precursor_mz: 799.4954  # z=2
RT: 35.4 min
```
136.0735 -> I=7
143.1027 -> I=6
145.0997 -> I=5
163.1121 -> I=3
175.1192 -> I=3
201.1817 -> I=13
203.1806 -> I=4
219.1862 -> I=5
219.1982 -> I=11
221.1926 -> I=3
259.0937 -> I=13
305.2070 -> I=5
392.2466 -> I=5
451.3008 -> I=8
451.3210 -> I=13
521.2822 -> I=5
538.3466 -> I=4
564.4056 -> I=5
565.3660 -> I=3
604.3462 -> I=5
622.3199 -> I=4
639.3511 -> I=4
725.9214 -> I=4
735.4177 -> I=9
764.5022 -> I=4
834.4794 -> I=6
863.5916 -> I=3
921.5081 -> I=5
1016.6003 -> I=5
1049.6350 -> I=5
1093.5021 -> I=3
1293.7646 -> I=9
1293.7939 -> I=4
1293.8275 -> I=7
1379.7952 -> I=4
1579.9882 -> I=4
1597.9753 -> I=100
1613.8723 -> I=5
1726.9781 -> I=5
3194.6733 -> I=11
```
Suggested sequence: [iTRAQ8plex]-SETLVSLLK[iTRAQ8plex]
How sure: very high, 99%
Mods: an iTRAQ 8-plex tag on the N-terminus and an iTRAQ 8-plex tag on K9 | Chemical formula: C58[13C]14H128N16[15N]2O21 | Precursor mass error: -9.3 ppm | Intensity explained: 17% | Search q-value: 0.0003 | Measured neutral mass: 1596.976 Da
Interpreted peaks: 392.2466 b1, 451.3210 y1, 521.2822 b2, 564.4056 y2, 735.4177 b4, 834.4794 b5, 863.5916 y5, 921.5081 b6, 1016.6003 b7-H2O

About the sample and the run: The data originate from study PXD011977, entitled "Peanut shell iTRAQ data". The sample originates from Arachis hypogaea. Recorded for this sample: run type: fraction series; material: shell; extract: high-pH reversed-phase peptide fraction; itraq channels: mixed treatment conditions. Proteins were subjected to digestion with trypsin. The spectra were recorded on TripleTOF 5600.